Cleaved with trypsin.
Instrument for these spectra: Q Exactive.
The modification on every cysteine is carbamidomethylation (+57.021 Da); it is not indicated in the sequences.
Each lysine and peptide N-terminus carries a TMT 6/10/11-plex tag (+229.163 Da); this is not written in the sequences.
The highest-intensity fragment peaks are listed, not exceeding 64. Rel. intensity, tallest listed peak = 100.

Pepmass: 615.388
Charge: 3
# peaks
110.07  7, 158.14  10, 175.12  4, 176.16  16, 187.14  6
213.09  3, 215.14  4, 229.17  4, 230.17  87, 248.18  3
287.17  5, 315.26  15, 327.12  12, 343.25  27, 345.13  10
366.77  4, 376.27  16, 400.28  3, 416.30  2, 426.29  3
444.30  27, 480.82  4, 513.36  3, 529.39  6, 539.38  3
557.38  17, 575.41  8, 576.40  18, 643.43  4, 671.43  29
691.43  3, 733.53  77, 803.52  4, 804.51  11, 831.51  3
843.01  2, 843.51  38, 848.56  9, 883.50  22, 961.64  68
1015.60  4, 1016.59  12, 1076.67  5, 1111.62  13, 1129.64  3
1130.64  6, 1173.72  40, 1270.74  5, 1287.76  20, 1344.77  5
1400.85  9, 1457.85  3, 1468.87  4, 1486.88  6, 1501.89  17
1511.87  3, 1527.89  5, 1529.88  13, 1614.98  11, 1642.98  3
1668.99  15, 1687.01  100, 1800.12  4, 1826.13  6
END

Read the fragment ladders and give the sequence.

Precursor neutral mass is 1843.142 Da (m/z 615.388, charge state 3+).

y series (read from the C-terminus; start 19.018, water plus a proton):
y1 376.27: +357.25 = K(+229.16)
y2 733.53: +357.26 = K(+229.16)
y3 848.56: +115.03 = D
y4 961.64: +113.08 = L/I
y5 1076.67: +115.03 = D
y6 1173.72: +97.05 = P
y7 1287.76: +114.04 = N
y8 1400.85: +113.09 = L/I
y9 1501.89: +101.04 = T
Step from the final y ion to the whole peptide (MH+): 342.26 = L/I with the terminal +229.16

The b series goes from the N-terminus, and its starting value is a proton (1.007):
b1 343.25: +342.24 = L/I with the terminal +229.16
b2 444.30: +101.05 = T
b3 557.38: +113.08 = L/I
b4 671.43: +114.05 = N
b6 883.50: +212.07 = possibly D + P (order not shown)
b8 1111.62: +228.12 = possibly D + L/I, or E + V (order not shown)
b9 1468.87: +357.25 = K(+229.16)
How far from the last b ion to MH+ minus water? 357.27 = K(+229.16)

With a calculated mass of 1843.139 Da, LTINPDLDKK is the matched peptide. The ladders do not distinguish L from I.

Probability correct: 0.99
Assignments:
- y1, 376.27
- y2, 733.53
- y3, 848.56
- y4, 961.64
- y5, 1076.67
- y6, 1173.72
- y7, 1287.76
- y8, 1400.85
- y9, 1501.89
- b1, 343.25
- b2, 444.30
- b3, 557.38
- b4, 671.43
- b6, 883.50
- b8, 1111.62
- b9, 1468.87
- y7-17, 1270.74
- b2-18, 426.29
- b3-18, 539.38
- a1, 315.26
- a2, 416.30
- a3, 529.39
- a4, 643.43
- int TI-28, 187.14
- int PD, 213.09
- int TI, 215.14
- whole tag, 230.17